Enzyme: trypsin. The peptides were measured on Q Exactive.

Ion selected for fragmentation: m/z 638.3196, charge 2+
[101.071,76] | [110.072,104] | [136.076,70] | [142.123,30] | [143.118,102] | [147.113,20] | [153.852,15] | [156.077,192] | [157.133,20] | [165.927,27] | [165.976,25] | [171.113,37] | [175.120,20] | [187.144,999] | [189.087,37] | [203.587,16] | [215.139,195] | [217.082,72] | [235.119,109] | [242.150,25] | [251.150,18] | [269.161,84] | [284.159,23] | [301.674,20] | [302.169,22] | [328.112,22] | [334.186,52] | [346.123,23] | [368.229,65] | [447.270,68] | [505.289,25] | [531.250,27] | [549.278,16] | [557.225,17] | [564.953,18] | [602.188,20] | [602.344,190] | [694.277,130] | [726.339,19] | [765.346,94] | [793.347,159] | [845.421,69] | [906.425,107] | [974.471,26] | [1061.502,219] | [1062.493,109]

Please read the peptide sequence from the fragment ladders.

The neutral mass is 1274.625 Da for the 2+ precursor at m/z 638.3196.

For the y series, read from the C-terminus and start from water plus a proton (19.018):
y1 156.077: +137.059 = H
y2 269.161: +113.084 = L/I
y3 368.229: +99.068 = V
y4 505.289: +137.060 = H
y5 602.344: +97.055 = P
y7 845.421: +243.077 = a gap that may be D + Q, or E + N (this step gives no order)
y8 974.471: +129.050 = E
y9 1061.502: +87.031 = S
Step from the final y ion to the whole peptide (MH+): 214.13 = a gap that may be L/I + T (this step gives no order)

b series, read from the N-terminus, starting from a proton (1.007):
b2 215.139: +214.132 = a gap that may be L/I + T (this step gives no order)
b3 302.169: +87.030 = S

Combined: (214.132 Da)SE(243.077 Da)PHVLH. These steps give only the mass of each gap. I and L are not distinguished.

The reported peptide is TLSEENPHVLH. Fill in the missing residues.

Gap 214.132 -> TL (214.132)
Gap 243.077 -> EN (243.086)
Calculated mass 1274.626 Da; observed 1274.625 Da.

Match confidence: near certain
Peaks accounted for:
a(2) 187.144
y(9) 1061.502
b(2) 215.139
y(1) 156.077
y(5) 602.344
internal-PH 235.119
immonium H 110.072
y(2) 269.161
internal-SE 217.082
y(7) 845.421
internal-PHVL 447.270
y(3) 368.229
internal-PHV 334.186
internal-SE-CO 189.087
y(9)++ 531.250
y(8) 974.471
y(4) 505.289
b(3)-H2O 284.159
internal-SEE 346.123
b(3) 302.169
internal-SEE-H2O 328.112
y(5)++ 301.674
y(2)-H2O 251.150